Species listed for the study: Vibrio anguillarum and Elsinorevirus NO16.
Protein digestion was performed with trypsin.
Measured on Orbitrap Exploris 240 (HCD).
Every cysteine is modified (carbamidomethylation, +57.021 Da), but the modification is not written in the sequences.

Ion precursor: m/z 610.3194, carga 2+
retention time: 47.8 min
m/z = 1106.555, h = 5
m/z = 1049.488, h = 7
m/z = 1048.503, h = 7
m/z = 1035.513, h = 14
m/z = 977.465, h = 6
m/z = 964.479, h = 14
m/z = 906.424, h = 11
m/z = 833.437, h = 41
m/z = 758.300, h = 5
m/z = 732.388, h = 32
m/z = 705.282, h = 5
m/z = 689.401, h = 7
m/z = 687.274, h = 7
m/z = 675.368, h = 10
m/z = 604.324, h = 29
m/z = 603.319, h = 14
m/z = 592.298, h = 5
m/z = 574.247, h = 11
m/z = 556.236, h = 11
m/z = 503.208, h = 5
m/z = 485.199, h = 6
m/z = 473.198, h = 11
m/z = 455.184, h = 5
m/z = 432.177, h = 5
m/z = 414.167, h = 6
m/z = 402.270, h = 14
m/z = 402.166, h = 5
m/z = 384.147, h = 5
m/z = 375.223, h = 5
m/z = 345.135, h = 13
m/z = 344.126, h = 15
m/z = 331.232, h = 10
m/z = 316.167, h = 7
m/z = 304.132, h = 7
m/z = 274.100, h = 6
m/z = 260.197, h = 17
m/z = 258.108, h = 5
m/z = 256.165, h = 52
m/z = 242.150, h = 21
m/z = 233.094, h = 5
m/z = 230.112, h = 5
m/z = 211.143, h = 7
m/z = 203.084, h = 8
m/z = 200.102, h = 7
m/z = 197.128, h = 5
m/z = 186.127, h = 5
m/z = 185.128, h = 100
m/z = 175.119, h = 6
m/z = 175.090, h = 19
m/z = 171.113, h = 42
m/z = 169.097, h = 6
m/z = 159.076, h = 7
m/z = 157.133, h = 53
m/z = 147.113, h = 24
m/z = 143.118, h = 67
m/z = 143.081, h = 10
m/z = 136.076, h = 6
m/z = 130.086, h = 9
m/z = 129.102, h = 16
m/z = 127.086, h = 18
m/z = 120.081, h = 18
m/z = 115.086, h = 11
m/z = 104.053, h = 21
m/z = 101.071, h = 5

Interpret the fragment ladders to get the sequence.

A neutral mass of 1218.624 Da follows from the precursor at m/z 610.3194 with charge 2+.

y ladder as read from the C-terminus, with water plus a proton (19.018) as the base:
y1 147.113: +128.095 = K
y2 260.197: +113.084 = L/I
y3 331.232: +71.035 = A
y4 402.270: +71.038 = A
y6 604.324: +202.054 = a gap consistent with D + S
y7 675.368: +71.044 = A
y8 732.388: +57.020 = G
y9 833.437: +101.049 = T
y10 964.479: +131.042 = M
y11 1035.513: +71.034 = A
y12 1106.555: +71.042 = A
From: last y ion; to: whole peptide (MH+); difference: 113.08 = L/I

b series from the N-terminal end, starting value H+ (1.007):
b2 185.128: +184.121 = a gap consistent with A + L/I
b3 256.165: +71.037 = A

That gives LAAMTGA(202.054 Da)AALK; these steps do not settle the rest. Read L as L or I.

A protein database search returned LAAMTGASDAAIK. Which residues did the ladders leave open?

202.054 = SD (calculated 202.059)
The peptide's calculated mass is 1218.628 Da.

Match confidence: 99%
Matched peaks: 104.053 [imm(M)], 115.086 [internal AA-CO], 129.102 [y1-H2O], 130.086 [y1-NH3], 143.081 [internal AA], 147.113 [y1], 157.133 [a2], 159.076 [internal TG], 175.090 [internal AM-CO], 185.128 [b2], 203.084 [internal AM], 230.112 [internal TGA], 233.094 [internal MT], 256.165 [b3], 258.108 [internal DAA], 260.197 [y2], 304.132 [internal AMT], 331.232 [y3], 402.270 [y4], 604.324 [y6], 675.368 [y7], 732.388 [y8], 833.437 [y9], 964.479 [y10], 1035.513 [y11], 1106.555 [y12]